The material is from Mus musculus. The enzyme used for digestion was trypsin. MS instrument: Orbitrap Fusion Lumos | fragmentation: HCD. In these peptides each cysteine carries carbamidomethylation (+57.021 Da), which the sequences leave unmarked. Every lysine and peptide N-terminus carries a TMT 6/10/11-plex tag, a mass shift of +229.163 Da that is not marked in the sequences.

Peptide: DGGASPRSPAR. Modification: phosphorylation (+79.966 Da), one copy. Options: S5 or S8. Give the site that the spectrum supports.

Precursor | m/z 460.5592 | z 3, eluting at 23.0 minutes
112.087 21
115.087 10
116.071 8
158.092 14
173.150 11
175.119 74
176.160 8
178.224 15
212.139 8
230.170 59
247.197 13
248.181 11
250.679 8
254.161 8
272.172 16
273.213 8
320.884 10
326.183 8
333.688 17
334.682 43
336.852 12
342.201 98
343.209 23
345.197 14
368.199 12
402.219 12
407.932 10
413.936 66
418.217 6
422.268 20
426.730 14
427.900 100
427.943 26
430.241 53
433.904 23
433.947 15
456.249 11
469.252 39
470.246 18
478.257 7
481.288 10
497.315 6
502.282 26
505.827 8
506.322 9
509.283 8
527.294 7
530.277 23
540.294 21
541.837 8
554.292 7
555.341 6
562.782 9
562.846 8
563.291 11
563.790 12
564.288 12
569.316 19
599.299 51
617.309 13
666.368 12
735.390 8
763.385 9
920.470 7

What is seen for y6(2+) at 342.201 and y4 at 430.241 fits S5 and does not fit S8. The modification is on S5: DGGAS(ph)PRSPAR.

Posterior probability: 99%
Peak identities: 427.90 prec-H3PO4(3+), 342.20 y6(2+), 175.12 y1, 230.17 whole tag, 430.24 y4, 599.30 b5-H3PO4, 469.25 y10-H3PO4(2+), 502.28 a4, 343.21 y3, 530.28 b4, 112.09 immonium R-NH3, 569.32 y5-NH3, 470.25 b8-H3PO4(2+), 333.69 y6-NH3(2+), 345.20 b1, 426.73 b7-H3PO4(2+), 158.09 y1-NH3, 666.37 y6-NH3, 402.22 b2, 326.18 y3-NH3, 254.16 PR internal, 509.28 PRSPA internal, 554.29 b10-H3PO4(2+)